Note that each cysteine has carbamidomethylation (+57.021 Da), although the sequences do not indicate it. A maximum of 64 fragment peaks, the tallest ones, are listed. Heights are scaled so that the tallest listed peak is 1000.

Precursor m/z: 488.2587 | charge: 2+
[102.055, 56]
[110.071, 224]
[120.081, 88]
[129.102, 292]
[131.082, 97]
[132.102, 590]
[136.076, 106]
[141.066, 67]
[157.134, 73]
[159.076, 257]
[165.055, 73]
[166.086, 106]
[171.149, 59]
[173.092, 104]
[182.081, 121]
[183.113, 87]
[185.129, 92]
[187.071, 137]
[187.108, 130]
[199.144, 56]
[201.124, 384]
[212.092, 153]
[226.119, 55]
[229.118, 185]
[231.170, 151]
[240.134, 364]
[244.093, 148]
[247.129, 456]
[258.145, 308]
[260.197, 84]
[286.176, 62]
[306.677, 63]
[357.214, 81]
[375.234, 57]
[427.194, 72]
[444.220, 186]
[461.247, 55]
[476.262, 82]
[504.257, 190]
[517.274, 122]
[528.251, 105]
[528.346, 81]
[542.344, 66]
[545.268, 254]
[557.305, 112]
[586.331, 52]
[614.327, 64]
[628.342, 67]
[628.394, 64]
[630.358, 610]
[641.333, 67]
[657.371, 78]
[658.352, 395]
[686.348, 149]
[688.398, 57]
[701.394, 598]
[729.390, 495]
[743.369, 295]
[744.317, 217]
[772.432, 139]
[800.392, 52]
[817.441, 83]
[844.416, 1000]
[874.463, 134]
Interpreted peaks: 102.055 Imm-E, 131.082 a(2)+, 132.102 y(1)+, 141.066 b(2)-H2O+, 159.076 b(2)+, 229.118 y(2)-H2O+, 247.129 y(2)+, 286.176 internal-TLA, 427.194 b(4)-NH3+, 444.220 b(4)+, 517.274 a(5)+, 545.268 b(5)+, 630.358 a(6)+, 658.352 b(6)+, 688.398 y(6)+, 701.394 a(7)+, 729.390 b(7)+, 817.441 y(7)+, 844.416 b(8)+, 874.463 y(8)+
Candidate peptides: {"TGERTLADL": "high, 99%"}
Mods: none
Theoretical neutral mass: 974.5033 Da
Error: -0.4 ppm
Matched intensity: 51%
Bond coverage: 8 of 8
Species: Caenorhabditis elegans

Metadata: The sample under study is from Caenorhabditis elegans. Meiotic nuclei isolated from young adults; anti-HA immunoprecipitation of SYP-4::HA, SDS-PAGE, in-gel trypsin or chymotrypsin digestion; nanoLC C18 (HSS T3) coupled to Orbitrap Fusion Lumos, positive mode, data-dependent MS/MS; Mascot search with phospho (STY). Recorded for this sample: strain: syp-4::ha(ie29); gfp::cosa-1(meIs8); genotype: HA-tagged SYP-4, GFP-tagged COSA-1; material: meiotic nuclei from germline; time: young adult (48 hours after L1); medium: peptone-enriched nematode growth medium with E. coli OP50; treatment: bait: anti-HA antibody (SYP-4::HA); extract: anti-HA immunoprecipitation, in-gel digestion. Protease used: chymotrypsin.